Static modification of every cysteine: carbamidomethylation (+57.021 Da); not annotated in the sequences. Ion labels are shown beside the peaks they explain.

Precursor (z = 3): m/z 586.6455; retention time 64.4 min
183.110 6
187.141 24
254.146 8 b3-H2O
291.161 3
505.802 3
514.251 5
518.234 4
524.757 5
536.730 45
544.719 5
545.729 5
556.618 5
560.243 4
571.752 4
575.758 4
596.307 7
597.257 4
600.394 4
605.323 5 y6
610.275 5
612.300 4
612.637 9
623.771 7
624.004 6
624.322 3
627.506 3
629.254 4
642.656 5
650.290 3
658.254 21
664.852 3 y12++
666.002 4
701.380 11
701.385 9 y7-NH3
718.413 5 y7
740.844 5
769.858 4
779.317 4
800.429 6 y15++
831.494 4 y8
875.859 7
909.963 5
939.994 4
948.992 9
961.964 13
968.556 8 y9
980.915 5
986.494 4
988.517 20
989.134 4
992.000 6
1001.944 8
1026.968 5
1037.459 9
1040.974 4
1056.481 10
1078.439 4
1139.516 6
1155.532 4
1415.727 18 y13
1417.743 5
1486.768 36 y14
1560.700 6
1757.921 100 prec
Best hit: GTIASSLCHILTNSGVK [confident, 99%]
Modifications: only the fixed ones
Elemental formula: C74H128N22O25S
Calculated mass: 1756.9142 Da
Neutral mass: 1756.915 Da
Order not shown by the fragments: G1-T2, S6-C8, T12-K17

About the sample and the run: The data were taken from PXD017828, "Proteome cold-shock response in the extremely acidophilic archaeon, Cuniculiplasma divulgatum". The sample derives from Cuniculiplasma divulgatum. Sample conditions: strain: S5 (JCM 30642T); material: cells; medium: modified DSMZ medium 88. Digestion protease: trypsin.